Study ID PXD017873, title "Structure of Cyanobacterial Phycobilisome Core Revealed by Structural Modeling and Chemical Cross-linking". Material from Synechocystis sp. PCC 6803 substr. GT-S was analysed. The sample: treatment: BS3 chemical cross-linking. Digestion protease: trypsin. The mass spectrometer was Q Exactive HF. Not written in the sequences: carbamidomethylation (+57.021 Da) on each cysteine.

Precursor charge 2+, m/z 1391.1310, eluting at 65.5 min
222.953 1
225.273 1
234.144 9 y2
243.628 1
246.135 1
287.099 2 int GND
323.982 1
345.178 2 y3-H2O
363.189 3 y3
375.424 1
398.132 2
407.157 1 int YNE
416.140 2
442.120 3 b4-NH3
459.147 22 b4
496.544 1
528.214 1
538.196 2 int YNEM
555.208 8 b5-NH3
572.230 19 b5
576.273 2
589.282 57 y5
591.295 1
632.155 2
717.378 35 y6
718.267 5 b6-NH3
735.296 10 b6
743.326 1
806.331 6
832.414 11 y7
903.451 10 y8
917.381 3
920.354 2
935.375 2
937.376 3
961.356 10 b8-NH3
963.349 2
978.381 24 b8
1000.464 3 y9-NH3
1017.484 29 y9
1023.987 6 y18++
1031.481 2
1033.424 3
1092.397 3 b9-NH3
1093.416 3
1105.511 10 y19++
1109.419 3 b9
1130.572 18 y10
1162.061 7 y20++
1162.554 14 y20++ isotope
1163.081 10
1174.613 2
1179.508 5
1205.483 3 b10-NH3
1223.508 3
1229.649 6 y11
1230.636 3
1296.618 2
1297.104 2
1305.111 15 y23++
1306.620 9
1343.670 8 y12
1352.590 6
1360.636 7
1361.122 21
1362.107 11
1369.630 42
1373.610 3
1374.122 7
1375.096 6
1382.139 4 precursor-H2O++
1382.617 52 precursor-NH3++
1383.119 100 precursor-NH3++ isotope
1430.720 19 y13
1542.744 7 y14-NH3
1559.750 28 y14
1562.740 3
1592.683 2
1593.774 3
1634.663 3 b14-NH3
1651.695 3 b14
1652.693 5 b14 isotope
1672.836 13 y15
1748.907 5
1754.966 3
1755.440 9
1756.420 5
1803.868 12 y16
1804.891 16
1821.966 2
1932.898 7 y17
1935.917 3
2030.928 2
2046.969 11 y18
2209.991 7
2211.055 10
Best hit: [Carbamyl]-EGNDLYNEMIESNVINADKPEESK [probable, 85%]
Precursor error: +1.0 ppm; Matched intensity: 71%; Species: Synechocystis sp.; Order not fixed by the main ion series: G2-D4, P20-E21, S23-K24